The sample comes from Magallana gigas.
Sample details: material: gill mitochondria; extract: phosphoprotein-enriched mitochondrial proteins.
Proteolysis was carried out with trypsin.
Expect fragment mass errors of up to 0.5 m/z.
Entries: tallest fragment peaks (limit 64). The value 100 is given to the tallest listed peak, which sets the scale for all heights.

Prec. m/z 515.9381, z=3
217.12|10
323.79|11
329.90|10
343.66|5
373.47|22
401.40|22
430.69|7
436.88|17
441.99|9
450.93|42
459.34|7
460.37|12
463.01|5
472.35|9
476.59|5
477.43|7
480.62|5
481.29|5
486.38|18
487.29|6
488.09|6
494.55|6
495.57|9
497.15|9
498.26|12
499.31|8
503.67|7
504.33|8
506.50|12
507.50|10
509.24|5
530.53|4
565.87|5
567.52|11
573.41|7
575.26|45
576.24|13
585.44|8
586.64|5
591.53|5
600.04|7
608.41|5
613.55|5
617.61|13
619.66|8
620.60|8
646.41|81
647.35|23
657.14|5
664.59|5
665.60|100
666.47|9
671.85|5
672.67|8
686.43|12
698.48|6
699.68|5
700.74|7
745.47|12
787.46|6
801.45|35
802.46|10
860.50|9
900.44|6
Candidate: SEDKLLDVADEIAK [almost certain, 99%]
PTMs: none; Molecular formula: C66H112N16O26; Calculated monoisotopic mass: 1544.7934 Da; Precursor mass error: -0.6 ppm; Cleavages seen: 7 of 13
Ions assigned:
217.12|10 b2
323.79|11 y6²⁺
329.90|10 n/a
343.66|5 n/a
373.47|22 y7²⁺
401.40|22 b7²⁺
430.69|7 y8²⁺
436.88|17 n/a
441.99|9 b8-H2O²⁺
450.93|42 b8²⁺
459.34|7 n/a
460.37|12 y4
463.01|5 n/a
472.35|9 n/a
476.59|5 n/a
477.43|7 n/a
480.62|5 n/a
481.29|5 n/a
486.38|18 b9²⁺
487.29|6 n/a
488.09|6 n/a
494.55|6 n/a
495.57|9 n/a
497.15|9 n/a
498.26|12 n/a
499.31|8 n/a
503.67|7 n/a
504.33|8 n/a
506.50|12 n/a
507.50|10 n/a
509.24|5 n/a
530.53|4 n/a
565.87|5 n/a
567.52|11 n/a
573.41|7 b5
575.26|45 y5
576.24|13 y5 M+1
585.44|8 n/a
586.64|5 n/a
591.53|5 n/a
600.04|7 n/a
608.41|5 n/a
613.55|5 n/a
617.61|13 n/a
619.66|8 n/a
620.60|8 n/a
646.41|81 y6
647.35|23 y6 M+1
657.14|5 n/a
664.59|5 n/a
665.60|100 y12²⁺
666.47|9 n/a
671.85|5 n/a
672.67|8 n/a
686.43|12 b6
698.48|6 n/a
699.68|5 n/a
700.74|7 n/a
745.47|12 y7
787.46|6 n/a
801.45|35 b7
802.46|10 b7 M+1
860.50|9 y8
900.44|6 b8